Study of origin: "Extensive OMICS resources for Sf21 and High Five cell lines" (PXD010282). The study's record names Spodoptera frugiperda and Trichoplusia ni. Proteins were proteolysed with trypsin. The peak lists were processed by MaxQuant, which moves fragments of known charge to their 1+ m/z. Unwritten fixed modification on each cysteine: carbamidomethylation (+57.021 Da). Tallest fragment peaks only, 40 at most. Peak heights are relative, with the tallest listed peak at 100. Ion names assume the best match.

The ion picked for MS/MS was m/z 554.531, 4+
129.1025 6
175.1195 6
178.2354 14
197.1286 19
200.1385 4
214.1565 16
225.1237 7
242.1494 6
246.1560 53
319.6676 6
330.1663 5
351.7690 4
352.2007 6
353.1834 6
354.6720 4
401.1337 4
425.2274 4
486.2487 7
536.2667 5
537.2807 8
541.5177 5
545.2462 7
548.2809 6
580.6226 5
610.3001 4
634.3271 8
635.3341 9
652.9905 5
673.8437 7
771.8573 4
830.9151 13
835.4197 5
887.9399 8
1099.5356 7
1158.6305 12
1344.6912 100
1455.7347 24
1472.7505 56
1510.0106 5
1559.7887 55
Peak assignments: 175.1195 (y1) | 246.1560 (y2) | 1158.6305 (y10) | 1344.6912 (y12) | 1472.7505 (y13) | 1559.7887 (y14) | 830.9151 (y15++) | 887.9399 (y16++) | 242.1494 (b2) | 635.3341 (y11-H2O++) | 1455.7347 (y13-NH3) | 225.1237 (b2-NH3) | 352.2007 (b3-H2O) | 353.1834 (b3-NH3) | 537.2807 (b5-H2O) | 214.1565 (a2)
Rank 1: QLQANTSQGEESKRPSLDAR (good)
Modified residues: none; Formula: C89H151N31O35; Bonds covered: 9 of 19; Source protein: RNA helicase (LOC113492699, A0A7E5VCU1); Location: 40-59; Taxon: Trichoplusia ni; Observed mass: 2214.095 Da; Order not shown by the fragments: Q1-L2, Q3-A4, G9-E10, E11-D18